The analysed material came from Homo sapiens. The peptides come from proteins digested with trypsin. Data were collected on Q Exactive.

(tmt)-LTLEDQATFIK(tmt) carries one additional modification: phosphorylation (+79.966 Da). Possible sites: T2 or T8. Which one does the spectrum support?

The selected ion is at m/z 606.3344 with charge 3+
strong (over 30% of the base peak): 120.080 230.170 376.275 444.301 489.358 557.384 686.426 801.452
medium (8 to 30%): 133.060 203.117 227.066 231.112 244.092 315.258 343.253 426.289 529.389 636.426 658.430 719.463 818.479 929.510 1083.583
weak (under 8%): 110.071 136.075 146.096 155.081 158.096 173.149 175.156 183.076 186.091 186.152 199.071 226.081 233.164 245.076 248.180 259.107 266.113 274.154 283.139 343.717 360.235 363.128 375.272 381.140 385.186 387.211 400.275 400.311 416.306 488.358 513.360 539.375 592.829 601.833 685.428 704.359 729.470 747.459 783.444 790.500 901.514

With the modification at T8, the peptide reads (tmt)-LTLEDQAT(ph)FIK(tmt). b3 at 557.384, b4 at 686.426 and b5 at 801.452 can be matched with the modification on T8, but not with it on T2.

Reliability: 99%
Peak identities:
- imm F, 120.080
- internal ED-H2O, 227.066
- cleaved tag, 230.170
- internal DQ, 244.092
- internal ED, 245.076
- a1, 315.258
- b1, 343.253
- y4-H3PO4^2, 360.235
- y1, 376.275
- a2, 416.306
- b2-H2O, 426.289
- b2, 444.301
- y2, 489.358
- a3, 529.389
- b3-H2O, 539.375
- b3, 557.384
- y3, 636.426
- a4, 658.430
- b4, 686.426
- y4-H3PO4, 719.463
- b5-H2O, 783.444
- y5-H3PO4, 790.500
- b5, 801.452
- a6, 901.514
- b6, 929.510
- b8-H3PO4, 1083.583